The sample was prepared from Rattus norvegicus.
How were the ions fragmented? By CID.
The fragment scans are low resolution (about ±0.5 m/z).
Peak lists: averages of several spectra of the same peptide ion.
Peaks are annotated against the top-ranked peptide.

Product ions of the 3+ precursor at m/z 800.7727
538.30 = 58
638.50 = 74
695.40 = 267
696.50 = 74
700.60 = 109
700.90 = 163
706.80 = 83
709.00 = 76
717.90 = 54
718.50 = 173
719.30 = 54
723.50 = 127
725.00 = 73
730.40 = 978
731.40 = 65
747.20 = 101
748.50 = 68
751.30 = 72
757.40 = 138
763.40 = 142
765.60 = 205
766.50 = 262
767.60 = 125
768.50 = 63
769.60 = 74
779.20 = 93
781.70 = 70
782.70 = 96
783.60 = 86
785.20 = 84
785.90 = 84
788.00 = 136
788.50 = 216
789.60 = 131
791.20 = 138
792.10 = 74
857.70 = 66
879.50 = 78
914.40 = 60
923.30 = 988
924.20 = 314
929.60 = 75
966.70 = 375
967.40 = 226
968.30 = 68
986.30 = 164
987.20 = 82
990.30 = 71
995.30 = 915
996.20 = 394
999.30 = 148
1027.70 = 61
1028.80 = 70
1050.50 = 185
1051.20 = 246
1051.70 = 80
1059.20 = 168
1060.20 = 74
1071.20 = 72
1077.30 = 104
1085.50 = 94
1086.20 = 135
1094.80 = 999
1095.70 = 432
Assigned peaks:
538.30	b6-H2O
638.50	y6
695.40	y7
696.50	y7 M+1
706.80	y20³⁺
717.90	b13²⁺
730.40	y21³⁺
748.50	y8-H2O
763.40	y22³⁺
766.50	y8
767.60	y8 M+1
769.60	y14²⁺
879.50	y9
923.30	y17²⁺
966.70	y10 or y18²⁺
995.30	y19²⁺
999.30	b19²⁺
1027.70	b20²⁺
1059.20	y20²⁺
1071.20	b21²⁺
1094.80	y21²⁺ or y11
Proposed peptides:
  LVAQGSPPLKEWQSLAGPHGSKL, probability 0.99
Molecular formula: C109H174N30O31
Monoisotopic mass: 2399.2961 Da
Matched intensity: 52%
Protein's organism: Rattus norvegicus